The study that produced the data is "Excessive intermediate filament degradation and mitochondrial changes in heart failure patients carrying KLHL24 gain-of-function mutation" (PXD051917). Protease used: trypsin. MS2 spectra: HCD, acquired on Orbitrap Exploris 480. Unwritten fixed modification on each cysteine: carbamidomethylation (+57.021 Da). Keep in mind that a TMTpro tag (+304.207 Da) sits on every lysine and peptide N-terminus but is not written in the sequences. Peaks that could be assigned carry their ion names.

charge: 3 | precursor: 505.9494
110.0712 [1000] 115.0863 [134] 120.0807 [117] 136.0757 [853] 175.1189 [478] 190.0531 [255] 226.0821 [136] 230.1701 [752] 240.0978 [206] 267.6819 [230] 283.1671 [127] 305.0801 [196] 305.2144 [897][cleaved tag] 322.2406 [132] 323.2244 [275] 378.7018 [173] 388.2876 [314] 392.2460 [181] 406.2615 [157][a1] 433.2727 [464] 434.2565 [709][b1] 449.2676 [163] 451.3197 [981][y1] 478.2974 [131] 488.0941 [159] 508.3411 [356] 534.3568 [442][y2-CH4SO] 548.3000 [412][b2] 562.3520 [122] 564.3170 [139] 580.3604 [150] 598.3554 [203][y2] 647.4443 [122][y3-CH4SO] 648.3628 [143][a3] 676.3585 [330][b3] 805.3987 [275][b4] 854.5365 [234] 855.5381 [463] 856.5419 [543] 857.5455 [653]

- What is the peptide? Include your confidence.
  #1 ENQELM[Oxidation]K [confident, 99%]

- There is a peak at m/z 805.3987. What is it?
  At m/z 805.3987: b4, corresponding to the first 4 residues (ENQE), charge 1+.

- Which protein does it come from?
  Nestin (NES, P48681), residues 631 to 637.